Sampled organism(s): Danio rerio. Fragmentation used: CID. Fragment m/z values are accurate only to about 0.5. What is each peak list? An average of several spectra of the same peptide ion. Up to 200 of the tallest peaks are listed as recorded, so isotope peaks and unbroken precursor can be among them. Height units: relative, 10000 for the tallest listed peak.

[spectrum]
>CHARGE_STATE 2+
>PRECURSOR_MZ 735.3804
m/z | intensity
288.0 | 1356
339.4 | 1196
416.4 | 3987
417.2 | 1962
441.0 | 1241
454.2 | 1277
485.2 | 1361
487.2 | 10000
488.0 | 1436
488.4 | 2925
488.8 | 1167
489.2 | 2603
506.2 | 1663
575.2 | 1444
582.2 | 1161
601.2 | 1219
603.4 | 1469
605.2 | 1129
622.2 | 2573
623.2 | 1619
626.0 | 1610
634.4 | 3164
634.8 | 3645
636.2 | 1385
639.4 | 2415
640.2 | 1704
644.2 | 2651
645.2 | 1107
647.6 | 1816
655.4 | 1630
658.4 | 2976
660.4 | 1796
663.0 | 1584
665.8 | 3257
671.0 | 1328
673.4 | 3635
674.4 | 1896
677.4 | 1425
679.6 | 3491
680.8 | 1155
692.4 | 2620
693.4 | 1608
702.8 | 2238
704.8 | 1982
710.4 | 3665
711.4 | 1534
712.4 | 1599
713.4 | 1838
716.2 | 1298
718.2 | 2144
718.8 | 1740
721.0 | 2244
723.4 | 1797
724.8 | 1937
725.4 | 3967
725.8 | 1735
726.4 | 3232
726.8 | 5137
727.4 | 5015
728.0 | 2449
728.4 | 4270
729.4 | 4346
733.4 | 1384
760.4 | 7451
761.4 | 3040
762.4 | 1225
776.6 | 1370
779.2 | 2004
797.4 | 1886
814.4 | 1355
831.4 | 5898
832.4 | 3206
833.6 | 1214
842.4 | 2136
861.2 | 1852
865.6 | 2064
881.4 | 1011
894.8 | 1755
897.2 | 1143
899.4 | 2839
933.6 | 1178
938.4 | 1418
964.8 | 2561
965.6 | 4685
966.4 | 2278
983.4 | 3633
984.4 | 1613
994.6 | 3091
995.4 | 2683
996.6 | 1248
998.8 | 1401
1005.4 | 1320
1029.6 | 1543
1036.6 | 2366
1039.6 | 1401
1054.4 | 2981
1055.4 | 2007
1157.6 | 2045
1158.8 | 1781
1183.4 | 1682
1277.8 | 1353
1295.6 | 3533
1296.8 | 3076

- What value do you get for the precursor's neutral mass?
  The calculation (m/z − 1.00728) × 2 returns 1468.746 Da.

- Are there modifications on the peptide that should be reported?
  None.

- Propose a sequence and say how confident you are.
  LAQYYASWAQLR (almost certain)

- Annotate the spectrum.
  y2+ = 288.0, y4+ = 487.2, y5+ = 673.4, y6+ = 760.4, y7+ = 831.4, y8+ = 994.6, y9+ = 1157.6, b5+ = 639.4, b6+ = 710.4, b7+ = 797.4, b8+ = 983.4, b9+ = 1054.4, b11+ = 1295.6, y5-H2O+ = 655.4, b5-NH3+ = 622.2, b6-H2O+ = 692.4, y3+ or y7++ = 416.4, y5+ iso1 = 674.4, b6+ iso1 = 711.4, y6+ iso1 = 761.4, y7+ iso1 = 832.4, b8+ iso1 = 984.4, b9+ iso1 = 1055.4

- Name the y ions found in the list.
  y2, y4, y5, y6, y7, y8 and y9.

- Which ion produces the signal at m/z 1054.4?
  The peak at m/z 1054.4 comes from b9+, that is, the first 9 residues (LAQYYASWA), charge 1+.

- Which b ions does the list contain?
  b5, b6, b7, b8, b9 and b11.

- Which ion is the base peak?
  m/z 487.2 represents y4+, namely the last 4 residues (AQLR), charge 1+.